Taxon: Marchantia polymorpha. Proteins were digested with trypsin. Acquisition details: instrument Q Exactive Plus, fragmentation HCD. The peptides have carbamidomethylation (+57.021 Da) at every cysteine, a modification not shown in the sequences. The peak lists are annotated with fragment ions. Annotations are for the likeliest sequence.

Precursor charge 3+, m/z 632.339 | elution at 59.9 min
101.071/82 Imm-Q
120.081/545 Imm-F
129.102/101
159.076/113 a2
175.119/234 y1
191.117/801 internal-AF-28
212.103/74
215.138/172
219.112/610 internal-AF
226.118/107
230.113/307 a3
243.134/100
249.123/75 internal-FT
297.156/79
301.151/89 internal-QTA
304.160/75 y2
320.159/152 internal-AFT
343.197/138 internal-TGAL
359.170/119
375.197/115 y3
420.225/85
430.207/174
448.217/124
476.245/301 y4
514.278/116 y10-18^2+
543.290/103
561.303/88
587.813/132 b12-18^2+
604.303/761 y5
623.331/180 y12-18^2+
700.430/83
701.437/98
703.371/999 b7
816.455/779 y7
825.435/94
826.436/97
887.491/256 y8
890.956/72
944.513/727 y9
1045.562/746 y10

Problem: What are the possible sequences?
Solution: EGAFVKAFTGALVQTAER
Probability correct: 0.99

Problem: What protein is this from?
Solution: TOG domain-containing protein (Mp_6g12110, A0AAF6BR48), residues 79 to 96; it is shared, with other genes numbering 1.

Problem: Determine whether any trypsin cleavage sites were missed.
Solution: Number missed: 1, directly after K6.

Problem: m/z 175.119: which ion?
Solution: The signal at m/z 175.119 corresponds to y1, namely the last residue (R), charge 1+.

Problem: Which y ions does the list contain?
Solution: y1, y2, y3, y4, y5, y7, y8, y9 and y10.